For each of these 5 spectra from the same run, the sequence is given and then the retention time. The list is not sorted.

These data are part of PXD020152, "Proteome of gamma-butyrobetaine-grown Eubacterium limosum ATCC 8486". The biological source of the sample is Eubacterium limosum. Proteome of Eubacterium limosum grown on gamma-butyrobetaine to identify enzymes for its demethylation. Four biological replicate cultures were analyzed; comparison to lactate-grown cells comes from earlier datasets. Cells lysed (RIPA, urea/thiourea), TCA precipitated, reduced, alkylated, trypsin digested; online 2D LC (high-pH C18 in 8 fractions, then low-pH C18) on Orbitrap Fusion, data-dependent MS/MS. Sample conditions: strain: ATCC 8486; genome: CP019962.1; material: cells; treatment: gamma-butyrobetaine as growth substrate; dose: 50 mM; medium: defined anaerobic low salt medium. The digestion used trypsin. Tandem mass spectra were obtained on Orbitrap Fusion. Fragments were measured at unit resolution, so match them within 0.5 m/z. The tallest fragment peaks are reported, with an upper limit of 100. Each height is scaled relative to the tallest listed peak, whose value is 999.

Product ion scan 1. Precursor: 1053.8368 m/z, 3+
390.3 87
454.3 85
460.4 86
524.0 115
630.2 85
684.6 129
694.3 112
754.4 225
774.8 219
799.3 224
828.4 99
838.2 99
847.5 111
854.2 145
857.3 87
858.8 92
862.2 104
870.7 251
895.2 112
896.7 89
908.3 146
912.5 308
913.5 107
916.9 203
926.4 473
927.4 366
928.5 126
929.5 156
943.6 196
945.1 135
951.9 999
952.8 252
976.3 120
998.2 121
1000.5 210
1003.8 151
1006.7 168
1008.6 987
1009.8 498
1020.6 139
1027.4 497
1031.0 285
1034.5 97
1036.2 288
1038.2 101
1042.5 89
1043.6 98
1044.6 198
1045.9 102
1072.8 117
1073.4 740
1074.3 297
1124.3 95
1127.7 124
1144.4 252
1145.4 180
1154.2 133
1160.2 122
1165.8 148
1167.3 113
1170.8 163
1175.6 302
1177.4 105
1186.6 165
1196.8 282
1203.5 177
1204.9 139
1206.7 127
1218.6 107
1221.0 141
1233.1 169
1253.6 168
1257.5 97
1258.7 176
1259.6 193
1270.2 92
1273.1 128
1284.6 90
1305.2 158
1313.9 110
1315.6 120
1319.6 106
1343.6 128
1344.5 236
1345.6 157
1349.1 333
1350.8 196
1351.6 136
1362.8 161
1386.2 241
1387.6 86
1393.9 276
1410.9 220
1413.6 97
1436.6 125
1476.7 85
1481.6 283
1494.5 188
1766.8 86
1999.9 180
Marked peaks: 460.4 (y4), 754.4 (y6 +YM), 926.4 (y8 +DG), 1073.4 (y9 +F), 1144.4 (y10 +A), 1257.5 (y11 +I), 896.7 (y15++), 799.3 (b8), 912.5 (b9 +I), 1027.4 (b10 +D), 1253.6 (b12 +PE), 1481.6 (b14 +DI), 870.7 (b16++ +EE), 951.9 (b17++ +Y), 1008.6 (b18++ +I), 1203.5 (b22++), 1350.8 (b24++ +YM), 1386.2 (b25++ +A), 908.3 (y8-H2O), 1124.3 (b11 or y19++), 913.5 (b9 iso1), 1074.3 (y9 iso1), 1145.4 (y10 iso1)
Rank 1: IALANC(cam)GVIDPEDIEEYIAFDGYMALEK, confident, 99%
Elution time: 41.9 minutes

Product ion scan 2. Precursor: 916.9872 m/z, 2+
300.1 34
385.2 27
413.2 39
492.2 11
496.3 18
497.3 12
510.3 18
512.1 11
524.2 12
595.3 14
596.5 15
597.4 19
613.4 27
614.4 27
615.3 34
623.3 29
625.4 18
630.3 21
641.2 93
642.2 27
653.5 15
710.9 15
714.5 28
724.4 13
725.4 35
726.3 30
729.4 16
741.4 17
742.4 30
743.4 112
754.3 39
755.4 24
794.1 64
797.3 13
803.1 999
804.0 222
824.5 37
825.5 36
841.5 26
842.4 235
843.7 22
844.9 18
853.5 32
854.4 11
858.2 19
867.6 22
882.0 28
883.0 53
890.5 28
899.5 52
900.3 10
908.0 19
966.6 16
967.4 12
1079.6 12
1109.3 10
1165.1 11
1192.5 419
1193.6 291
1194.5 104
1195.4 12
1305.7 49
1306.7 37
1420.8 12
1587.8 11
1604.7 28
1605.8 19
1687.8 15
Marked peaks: 754.3 (y6), 853.5 (y7 +V), 1192.5 (y10 +PEL), 1305.7 (y11 +I), 1604.7 (y14 +PSD), 803.1 (y14++), 413.2 (b4), 641.2 (b6 +DI), 623.3 (b6-H2O), 385.2 (a4), 613.4 (a6), 642.2 (b6 iso1), 755.4 (y6 iso1), 854.4 (y7 iso1), 1193.6 (y10 iso1), 1306.7 (y11 iso1), 1605.8 (y14 iso1)
Rank 1: VEPSDIPELVEEHLVK, confident, 99%
Elution time: 35.0 minutes

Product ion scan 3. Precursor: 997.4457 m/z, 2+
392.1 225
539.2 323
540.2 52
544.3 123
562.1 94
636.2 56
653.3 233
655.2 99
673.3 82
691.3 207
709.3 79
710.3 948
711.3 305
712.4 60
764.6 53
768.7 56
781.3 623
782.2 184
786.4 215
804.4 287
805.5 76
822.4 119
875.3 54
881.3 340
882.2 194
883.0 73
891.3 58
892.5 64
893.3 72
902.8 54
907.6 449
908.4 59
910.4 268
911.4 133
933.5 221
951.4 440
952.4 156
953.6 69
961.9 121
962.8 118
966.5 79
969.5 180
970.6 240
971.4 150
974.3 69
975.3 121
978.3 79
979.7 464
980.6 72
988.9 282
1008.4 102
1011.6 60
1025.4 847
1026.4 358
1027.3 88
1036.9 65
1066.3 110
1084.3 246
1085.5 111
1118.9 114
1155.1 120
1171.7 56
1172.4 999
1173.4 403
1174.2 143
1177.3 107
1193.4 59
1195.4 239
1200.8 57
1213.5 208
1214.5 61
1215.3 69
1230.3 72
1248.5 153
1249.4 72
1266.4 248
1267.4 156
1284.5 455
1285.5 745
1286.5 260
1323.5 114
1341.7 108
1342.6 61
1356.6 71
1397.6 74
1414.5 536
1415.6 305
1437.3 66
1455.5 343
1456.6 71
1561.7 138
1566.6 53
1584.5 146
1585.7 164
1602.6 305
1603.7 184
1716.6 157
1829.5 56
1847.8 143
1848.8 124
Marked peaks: 392.1 (y3 +NMK), 539.2 (y4 +F), 653.3 (y5 +N), 710.3 (y6 +G), 781.3 (y7 +A), 910.4 (y8 +E), 1025.4 (y9 +D), 1172.4 (y10 +F), 1285.5 (y11 +L), 1414.5 (y12 +E), 1561.7 (y13 +F), 709.3 (b6), 822.4 (b7 +L), 969.5 (b8 +F), 1084.3 (b9 +D), 1213.5 (b10 +E), 1284.5 (b11 +A), 1455.5 (b13 +GN), 1602.6 (b14 +F), 1716.6 (b15 +N), 636.2 (y5-NH3), 892.5 (y8-H2O), 893.3 (y8-NH3), 1008.4 (y9-NH3), 1397.6 (y12-NH3), 562.1 (b5-H2O), 691.3 (b6-H2O), 804.4 (b7-H2O), 951.4 (b8-H2O), 1066.3 (b9-H2O), 1195.4 (b10-H2O), 1266.4 (b11-H2O), 1323.5 (b12-H2O), 1585.7 (b14-NH3), 1847.8 (b16 or y16-NH3), 540.2 (y4 iso1), 711.3 (y6 iso1), 782.2 (y7 iso1), 805.5 (b7-H2O iso1), 911.4 (y8 iso1), 952.4 (b8-H2O iso1), 1026.4 (y9 iso1), 1173.4 (y10 iso1), 1214.5 (b10 iso1), 1267.4 (b11-H2O iso1), 1286.5 (y11 iso1), 1415.6 (y12 iso1), 1456.6 (b13 iso1), 1603.7 (b14 iso1)
Rank 1: ETTTFELFDEAGNFNMK, confident, 99%
Elution time: 36.4 minutes

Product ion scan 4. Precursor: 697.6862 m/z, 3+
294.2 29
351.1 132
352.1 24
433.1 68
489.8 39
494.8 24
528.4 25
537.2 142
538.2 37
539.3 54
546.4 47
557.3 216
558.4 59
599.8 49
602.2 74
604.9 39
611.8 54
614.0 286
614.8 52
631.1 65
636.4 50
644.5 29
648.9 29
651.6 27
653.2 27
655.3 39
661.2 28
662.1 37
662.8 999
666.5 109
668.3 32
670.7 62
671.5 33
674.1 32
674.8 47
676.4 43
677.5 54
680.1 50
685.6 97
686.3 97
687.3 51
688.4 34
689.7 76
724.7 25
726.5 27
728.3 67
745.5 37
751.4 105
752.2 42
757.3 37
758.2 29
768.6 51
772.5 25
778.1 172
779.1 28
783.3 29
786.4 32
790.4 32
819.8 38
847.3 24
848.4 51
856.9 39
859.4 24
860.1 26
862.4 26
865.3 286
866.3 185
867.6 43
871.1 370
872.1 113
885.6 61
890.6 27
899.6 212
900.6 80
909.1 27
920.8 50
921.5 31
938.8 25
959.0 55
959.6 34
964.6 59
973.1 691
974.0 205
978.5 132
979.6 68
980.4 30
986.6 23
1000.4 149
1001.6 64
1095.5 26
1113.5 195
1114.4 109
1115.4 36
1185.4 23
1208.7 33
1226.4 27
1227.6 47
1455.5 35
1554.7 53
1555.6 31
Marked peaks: 294.2 (y2 +FK), 351.1 (y3 +G), 537.2 (y4 +W), 636.4 (y5 +V), 751.4 (y6 +D), 865.3 (y7 +N), 978.5 (y8 +I), 686.3 (b7), 757.3 (b8 +A), 1000.4 (b11 +GAD), 1113.5 (b12 +L), 614.0 (b13++ +I), 728.3 (b15++ +ND), 1554.7 (b16 +V), 778.1 (b16++), 871.1 (b17++ +W), 899.6 (b18++ +G), 973.1 (b19++ +F), 847.3 (y7-H2O), 1095.5 (b12-H2O), 557.3 (b6 or b12++), 352.1 (y3 iso1), 538.2 (y4 iso1), 687.3 (b7 iso1), 752.2 (y6 iso1), 866.3 (y7 iso1), 979.6 (y8 iso1), 1001.6 (b11 iso1), 1114.4 (b12 iso1), 1555.6 (b16 iso1)
Rank 1: VGEASIEAGADLINDVWGFK, confident, 99%
Elution time: 40.7 minutes

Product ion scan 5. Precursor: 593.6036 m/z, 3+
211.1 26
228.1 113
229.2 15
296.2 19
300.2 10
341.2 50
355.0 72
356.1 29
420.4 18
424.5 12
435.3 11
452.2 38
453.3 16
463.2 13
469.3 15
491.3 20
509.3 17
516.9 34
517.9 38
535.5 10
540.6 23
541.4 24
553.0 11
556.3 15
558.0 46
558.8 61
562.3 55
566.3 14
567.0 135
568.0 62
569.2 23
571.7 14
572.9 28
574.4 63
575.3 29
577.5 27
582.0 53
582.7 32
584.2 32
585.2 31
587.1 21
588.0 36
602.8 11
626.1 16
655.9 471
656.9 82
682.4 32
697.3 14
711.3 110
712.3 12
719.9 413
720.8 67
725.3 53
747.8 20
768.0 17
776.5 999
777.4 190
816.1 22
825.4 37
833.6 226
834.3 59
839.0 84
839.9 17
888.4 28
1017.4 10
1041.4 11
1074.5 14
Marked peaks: 516.9 (y8++), 574.4 (y9++ +D), 655.9 (y10++ +Y), 719.9 (y11++ +Q), 776.5 (y12++ +I), 833.6 (y13++ +N), 228.1 (b2 +IN), 341.2 (b3 +I), 584.2 (y4-NH3), 211.1 (b2-NH3), 452.2 (b4-NH3), 725.3 (b12-H2O++), 453.3 (b4-NH3 iso1)
Rank 1: INIQYDALC(cam)SEC(cam)HR, confident, 99%
Elution time: 27.3 minutes